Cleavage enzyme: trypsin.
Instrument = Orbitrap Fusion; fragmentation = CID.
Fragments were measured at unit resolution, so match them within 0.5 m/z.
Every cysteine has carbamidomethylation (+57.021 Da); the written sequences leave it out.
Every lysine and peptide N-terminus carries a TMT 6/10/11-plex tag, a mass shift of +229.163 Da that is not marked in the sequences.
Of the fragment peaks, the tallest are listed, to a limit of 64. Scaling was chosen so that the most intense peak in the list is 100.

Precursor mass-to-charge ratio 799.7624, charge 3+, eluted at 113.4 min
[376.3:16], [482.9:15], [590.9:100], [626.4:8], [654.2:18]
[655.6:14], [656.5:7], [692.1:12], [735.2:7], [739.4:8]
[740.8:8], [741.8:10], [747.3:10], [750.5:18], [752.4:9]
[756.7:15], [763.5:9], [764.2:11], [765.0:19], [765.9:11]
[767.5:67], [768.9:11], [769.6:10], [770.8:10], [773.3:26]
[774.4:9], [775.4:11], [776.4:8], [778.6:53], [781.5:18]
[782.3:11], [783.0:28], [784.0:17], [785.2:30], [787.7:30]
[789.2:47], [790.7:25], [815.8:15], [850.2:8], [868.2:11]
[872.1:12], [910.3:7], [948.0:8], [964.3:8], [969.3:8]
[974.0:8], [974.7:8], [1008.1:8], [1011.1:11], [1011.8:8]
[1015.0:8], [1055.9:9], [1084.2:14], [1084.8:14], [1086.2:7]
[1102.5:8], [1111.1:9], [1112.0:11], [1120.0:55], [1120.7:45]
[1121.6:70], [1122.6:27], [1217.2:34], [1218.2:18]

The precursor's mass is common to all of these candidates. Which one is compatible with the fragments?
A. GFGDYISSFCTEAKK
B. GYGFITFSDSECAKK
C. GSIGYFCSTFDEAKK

Candidate B.

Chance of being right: 99%
Annotation: y1+ at 376.3; y4++ at 482.9; y6++ at 590.9; y8++ at 692.1; y10++ at 815.8; y13++ at 974.7; y14++ at 1055.9; b4+ at 654.2; b5+ at 767.5; b8+ at 1102.5; b14++ at 1011.8; a4+ at 626.4; a5+ at 739.4